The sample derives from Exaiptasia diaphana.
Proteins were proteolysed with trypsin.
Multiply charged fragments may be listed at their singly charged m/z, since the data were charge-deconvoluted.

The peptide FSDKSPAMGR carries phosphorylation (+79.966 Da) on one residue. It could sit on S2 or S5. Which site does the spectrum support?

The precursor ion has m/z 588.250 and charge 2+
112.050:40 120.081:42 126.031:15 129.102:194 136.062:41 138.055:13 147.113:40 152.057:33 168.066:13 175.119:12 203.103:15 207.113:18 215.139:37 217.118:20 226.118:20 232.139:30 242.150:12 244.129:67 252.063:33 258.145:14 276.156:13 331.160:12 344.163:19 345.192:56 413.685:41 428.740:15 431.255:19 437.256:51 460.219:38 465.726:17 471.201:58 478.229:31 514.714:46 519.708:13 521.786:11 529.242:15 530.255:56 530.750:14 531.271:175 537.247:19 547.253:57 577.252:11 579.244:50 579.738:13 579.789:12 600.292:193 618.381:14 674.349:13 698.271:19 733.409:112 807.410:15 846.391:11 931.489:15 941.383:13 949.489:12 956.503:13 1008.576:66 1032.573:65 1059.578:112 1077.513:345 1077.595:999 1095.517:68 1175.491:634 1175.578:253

The answer is S5, corresponding to FSDKS[Phospho]PAMGR. On the basis of y7 2+ at 413.685, y8 2+ at 471.201 and b4 at 478.229, the site that fits is S5, not S2.

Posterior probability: 99%
Identified fragments:
* 175.12 = y1 +R
* 232.14 = y2 +G
* 531.27 = y5 +PAM
* 698.27 = y6 +S[Phospho]
* 413.69 = y7 2+ +K
* 941.38 = y8 +D
* 471.20 = y8 2+
* 514.71 = y9 2+ +S
* 478.23 = b4
* 600.29 = y6-H3PO4
* 465.73 = y9-H3PO4 2+
* 460.22 = b4-H2O
* 547.25 = b5-H3PO4
* 207.11 = a2
* 579.24 = prec-H2O 2+
* 579.74 = prec-NH3 2+
* 1175.49 = prec
* 120.08 = Imm-F